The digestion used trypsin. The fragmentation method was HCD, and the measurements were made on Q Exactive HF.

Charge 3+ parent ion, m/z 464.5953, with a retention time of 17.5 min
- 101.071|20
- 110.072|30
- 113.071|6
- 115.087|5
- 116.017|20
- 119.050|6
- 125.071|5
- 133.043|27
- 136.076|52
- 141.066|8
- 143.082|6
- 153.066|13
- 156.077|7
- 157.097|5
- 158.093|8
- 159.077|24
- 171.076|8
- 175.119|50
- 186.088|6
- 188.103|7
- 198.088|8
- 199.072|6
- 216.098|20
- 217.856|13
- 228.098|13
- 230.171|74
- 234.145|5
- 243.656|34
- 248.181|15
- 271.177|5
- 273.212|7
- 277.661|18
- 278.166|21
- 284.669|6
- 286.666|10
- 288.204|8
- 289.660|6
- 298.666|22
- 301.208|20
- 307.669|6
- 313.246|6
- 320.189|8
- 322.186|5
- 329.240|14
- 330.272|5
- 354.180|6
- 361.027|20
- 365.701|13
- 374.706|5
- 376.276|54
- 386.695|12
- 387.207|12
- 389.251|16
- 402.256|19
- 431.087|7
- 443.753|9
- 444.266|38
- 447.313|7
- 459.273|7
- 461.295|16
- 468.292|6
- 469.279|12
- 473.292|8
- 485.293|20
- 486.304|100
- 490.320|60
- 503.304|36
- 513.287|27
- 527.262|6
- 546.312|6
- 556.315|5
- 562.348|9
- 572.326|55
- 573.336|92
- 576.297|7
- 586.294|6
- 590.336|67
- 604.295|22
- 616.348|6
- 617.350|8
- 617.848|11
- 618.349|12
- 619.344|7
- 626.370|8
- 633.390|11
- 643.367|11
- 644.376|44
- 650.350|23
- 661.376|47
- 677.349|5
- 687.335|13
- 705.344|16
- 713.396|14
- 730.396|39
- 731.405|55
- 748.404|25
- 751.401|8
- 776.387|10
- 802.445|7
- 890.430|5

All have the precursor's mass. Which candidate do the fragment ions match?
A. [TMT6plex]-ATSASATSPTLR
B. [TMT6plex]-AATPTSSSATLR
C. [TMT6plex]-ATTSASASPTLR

[TMT6plex]-ATTSASASPTLR, candidate C.

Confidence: near certain, 99%
Interpreted peaks:
m/z 141.066: int SA-18
m/z 158.093: y1-17
m/z 159.077: int SA
m/z 175.119: y1
m/z 230.171: whole tag
m/z 243.656: y4^2+
m/z 271.177: y2-17
m/z 273.212: a1
m/z 278.166: y5-18^2+
m/z 288.204: y2
m/z 301.208: b1
m/z 389.251: y3
m/z 402.256: b2
m/z 468.292: y4-18
m/z 469.279: y4-17
m/z 485.293: b3-18
m/z 486.304: y4
m/z 503.304: b3
m/z 556.315: y5-17
m/z 572.326: b4-18
m/z 573.336: y5
m/z 590.336: b4
m/z 643.367: b5-18
m/z 644.376: y6
m/z 661.376: b5
m/z 713.396: y7-18
m/z 730.396: b6-18
m/z 731.405: y7
m/z 748.404: b6
m/z 802.445: y8
Probably co-isolated: [TMT6plex]-VDC[Carbamidomethyl]TANTNTC[Carbamidomethyl]NK[TMT6plex] (4+, m/z 464.73): y1 376.276, b2 444.266, y2 490.320, b3 604.295, y3 650.350, b4 705.344, y4 751.401, b5 776.387, b6 890.430